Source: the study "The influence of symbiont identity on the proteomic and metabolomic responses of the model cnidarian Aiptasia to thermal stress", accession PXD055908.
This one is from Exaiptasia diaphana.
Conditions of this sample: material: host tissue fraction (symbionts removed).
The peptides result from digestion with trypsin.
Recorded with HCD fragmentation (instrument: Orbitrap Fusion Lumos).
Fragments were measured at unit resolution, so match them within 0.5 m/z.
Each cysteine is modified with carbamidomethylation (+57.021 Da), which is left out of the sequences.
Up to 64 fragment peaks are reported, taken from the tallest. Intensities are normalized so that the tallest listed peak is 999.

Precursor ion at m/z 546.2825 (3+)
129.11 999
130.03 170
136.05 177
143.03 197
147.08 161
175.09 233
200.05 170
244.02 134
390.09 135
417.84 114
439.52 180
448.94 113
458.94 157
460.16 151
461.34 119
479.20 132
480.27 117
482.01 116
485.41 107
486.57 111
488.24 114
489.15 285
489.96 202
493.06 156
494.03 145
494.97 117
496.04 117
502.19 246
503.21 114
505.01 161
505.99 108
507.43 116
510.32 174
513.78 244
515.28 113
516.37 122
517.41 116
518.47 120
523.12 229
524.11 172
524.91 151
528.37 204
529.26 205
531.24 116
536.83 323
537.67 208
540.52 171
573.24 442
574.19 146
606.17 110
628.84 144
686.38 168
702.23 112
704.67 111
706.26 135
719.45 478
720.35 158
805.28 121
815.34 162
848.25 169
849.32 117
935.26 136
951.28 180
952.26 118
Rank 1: AKYENDTEIAQAKR (confident)
Mods: none
Monoisotopic mass: 1635.8216 Da
Precursor mass error: +2.5 ppm
Matched intensity: 27%
Bonds covered: 8 of 13
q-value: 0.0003
Protein match: Band 7 domain-containing protein (A0A913XN71)
Location: 203-216
Protein's organism: Exaiptasia diaphana
Peak assignments: 175.09 y1, 502.19 y4, 573.24 y5, 686.38 y6, 815.34 y7, 458.94 y8++, 516.37 y9++, 719.45 y12++, 200.05 b2, 606.17 b5, 951.28 b8, 540.52 parent-H2O+++, 136.05 Imm-Y, 574.19 y5 M+1, 952.26 b8 M+1